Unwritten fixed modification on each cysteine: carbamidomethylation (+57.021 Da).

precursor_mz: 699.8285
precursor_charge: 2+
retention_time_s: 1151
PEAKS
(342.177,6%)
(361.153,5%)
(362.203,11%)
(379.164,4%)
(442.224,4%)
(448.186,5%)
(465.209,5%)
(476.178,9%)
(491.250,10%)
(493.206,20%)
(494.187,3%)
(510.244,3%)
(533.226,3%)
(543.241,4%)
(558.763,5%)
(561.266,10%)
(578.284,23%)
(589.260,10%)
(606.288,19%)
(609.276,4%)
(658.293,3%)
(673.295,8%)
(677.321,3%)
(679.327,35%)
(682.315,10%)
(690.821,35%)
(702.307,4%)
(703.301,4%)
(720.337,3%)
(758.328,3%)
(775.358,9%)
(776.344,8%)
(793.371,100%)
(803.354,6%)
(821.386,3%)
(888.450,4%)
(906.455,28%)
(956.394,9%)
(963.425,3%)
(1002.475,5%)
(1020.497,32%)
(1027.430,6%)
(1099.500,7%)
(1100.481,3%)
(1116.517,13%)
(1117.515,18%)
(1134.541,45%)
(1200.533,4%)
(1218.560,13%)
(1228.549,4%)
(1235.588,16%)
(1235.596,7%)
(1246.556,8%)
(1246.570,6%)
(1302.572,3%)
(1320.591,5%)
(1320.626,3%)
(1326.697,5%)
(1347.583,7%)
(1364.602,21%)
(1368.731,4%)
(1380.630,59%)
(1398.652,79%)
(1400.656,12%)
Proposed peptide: YTNNLNTSENTK, probability 99%
Modified residues: none
Chemical formula: C57H91N17O24
Calculated mass: 1397.6423 Da
Mass error: +0.1 ppm
Explained intensity: 70%
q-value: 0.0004
From protein: T9SS C-terminal target domain-containing protein (D1632_09290, A0A3M7LDS2)
Measured neutral mass: 1397.642 Da
Peptide ends: one end was not made by the enzyme
Residues the ladder does not order: N10-K12
Interpreted peaks: 342.177 NNL internal, 361.153 b3-H2O, 362.203 y3, 379.164 b3, 465.209 a4, 476.178 b4-NH3, 491.250 y4, 493.206 b4, 558.763 y10-H2O 2+, 578.284 y5, 589.260 b5-NH3, 606.288 b5, 679.327 y6, 690.821 parent-H2O 2+, 703.301 b6-NH3, 720.337 b6, 775.358 y7-H2O, 776.344 y7-NH3, 793.371 y7, 821.386 b7, 888.450 y8-H2O, 906.455 y8, 1002.475 y9-H2O, 1020.497 y9, 1116.517 y10-H2O, 1117.515 y10-NH3, 1134.541 y10, 1218.560 y11-NH3, 1235.588 y11, 1398.652 parent

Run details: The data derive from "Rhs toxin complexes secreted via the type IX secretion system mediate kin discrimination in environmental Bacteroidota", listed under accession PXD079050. Material from Chryseobacterium nematophagum was analysed. Recorded for this sample: material: culture supernatant (secreted proteins); genotype: wild type; time: overnight culture; extract: TCA precipitation. Digestion enzyme: trypsin. The instrument was timsTOF HT.